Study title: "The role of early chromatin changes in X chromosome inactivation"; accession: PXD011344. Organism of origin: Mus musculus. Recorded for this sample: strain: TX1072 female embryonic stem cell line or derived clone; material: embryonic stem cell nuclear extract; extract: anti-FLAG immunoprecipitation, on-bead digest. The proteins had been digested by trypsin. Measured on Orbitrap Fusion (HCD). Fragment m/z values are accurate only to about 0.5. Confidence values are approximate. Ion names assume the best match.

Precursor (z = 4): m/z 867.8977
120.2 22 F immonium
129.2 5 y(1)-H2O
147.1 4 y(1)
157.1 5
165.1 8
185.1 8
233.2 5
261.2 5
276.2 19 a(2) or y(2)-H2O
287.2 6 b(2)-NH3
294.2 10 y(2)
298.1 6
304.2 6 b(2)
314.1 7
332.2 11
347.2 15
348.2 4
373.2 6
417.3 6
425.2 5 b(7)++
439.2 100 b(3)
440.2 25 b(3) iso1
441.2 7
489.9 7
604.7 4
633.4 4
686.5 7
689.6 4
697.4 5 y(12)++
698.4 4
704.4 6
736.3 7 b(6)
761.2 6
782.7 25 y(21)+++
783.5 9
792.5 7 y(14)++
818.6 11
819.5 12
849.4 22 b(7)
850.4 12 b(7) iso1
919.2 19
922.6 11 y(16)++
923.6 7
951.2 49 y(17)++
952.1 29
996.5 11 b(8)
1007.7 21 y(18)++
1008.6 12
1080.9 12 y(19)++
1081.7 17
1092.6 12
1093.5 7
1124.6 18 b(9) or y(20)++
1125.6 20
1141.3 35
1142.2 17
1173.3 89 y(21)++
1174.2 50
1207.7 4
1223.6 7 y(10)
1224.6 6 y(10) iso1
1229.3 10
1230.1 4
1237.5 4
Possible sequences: {"FRC(diox)PEALFQPSFLGMESCGIHETTFNSIM(ox)K": "85%"}
Modifications: dioxidation on C3 and oxidation on M29
Explained intensity: 55%
Backbone bonds with an ion: 15 of 29
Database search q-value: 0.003
Precursor neutral mass: 3467.562 Da